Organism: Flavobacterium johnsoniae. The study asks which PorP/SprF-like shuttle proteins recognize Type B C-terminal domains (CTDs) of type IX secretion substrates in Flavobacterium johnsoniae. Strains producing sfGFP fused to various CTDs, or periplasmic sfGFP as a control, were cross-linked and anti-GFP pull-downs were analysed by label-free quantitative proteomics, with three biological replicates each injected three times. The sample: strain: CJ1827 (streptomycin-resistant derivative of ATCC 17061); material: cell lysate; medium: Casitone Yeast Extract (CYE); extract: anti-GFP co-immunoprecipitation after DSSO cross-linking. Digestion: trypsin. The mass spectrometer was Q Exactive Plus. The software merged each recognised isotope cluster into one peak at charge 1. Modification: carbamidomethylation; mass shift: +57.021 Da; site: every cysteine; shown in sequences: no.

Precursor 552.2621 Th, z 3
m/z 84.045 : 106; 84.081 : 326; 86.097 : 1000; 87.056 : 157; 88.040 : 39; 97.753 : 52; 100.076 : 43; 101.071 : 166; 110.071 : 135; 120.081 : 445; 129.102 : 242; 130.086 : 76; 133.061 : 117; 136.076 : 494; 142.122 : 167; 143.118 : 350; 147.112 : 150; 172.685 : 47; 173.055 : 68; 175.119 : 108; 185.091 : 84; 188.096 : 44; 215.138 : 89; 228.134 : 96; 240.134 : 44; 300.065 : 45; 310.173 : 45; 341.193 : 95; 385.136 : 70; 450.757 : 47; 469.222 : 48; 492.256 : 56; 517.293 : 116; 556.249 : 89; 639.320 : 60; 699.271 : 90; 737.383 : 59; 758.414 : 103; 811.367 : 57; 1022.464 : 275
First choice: VQADNFNEGYIQEK 90%
PTMs: none
Formula: C72H107N19O26
Matched intensity: 59%
Backbone bonds with an ion: 4 of 13
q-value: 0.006
Protein match: SH3 domain-containing protein (SAMN05444388_102241, A0A1M5ITB2)
Neutral mass: 1653.764 Da
Residues the ladder does not order: V1-Q2, A3-E8, G9-Y10, I11-E13
Peak labels:
immonium E-H2O: 84.045
immonium K-NH3: 84.081
immonium L/I: 86.097
immonium N: 87.056
immonium D: 88.040
immonium Q: 101.071
immonium F: 120.081
y1-H2O: 129.102
y1-NH3: 130.086
immonium Y: 136.076
y1: 147.112
b2: 228.134
y4: 517.293
y6: 737.383